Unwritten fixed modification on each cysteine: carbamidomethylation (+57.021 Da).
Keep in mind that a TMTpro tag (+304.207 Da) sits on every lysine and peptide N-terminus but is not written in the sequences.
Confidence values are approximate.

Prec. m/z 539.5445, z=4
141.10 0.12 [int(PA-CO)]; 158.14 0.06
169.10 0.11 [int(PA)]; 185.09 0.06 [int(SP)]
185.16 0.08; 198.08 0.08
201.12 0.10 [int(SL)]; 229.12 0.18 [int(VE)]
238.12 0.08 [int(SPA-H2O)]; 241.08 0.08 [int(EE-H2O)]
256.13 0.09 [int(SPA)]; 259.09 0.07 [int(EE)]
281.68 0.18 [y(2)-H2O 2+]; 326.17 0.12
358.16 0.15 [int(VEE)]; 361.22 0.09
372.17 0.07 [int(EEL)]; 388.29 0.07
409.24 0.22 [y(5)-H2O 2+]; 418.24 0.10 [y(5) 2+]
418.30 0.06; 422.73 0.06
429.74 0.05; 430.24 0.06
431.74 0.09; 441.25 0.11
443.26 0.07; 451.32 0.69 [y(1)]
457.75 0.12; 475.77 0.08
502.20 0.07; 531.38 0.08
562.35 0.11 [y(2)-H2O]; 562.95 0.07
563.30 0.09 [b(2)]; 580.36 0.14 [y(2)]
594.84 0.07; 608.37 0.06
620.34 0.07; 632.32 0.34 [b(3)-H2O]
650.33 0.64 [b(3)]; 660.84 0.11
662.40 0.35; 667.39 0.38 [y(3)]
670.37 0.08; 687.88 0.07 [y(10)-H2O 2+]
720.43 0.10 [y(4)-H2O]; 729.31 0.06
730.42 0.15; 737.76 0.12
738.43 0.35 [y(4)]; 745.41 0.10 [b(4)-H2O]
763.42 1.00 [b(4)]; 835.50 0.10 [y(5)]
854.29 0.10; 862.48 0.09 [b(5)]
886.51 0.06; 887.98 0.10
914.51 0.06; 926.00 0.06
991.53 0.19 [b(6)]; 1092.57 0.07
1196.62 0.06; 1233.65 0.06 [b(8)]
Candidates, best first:
* EESLVEELSPASEK (0.99)
Calculated mass: 2154.1553 Da | Backbone bonds with an ion: 11 of 13 | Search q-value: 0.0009 | From protein: Bcl-2-like protein 13 (BCL2L13, Q9BXK5) | Protein positions: 418-431 | Organism: Homo sapiens | Neutral mass: 2154.149 Da | Residues the ladder does not order: E1-E2, E7-L8

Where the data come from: The sample comes from Homo sapiens. The sample: run type: fraction series; material: spinal cord tissue; extract: high-pH reversed-phase peptide fraction; fraction: 43. The protease used was trypsin. Measured on Orbitrap Astral (HCD).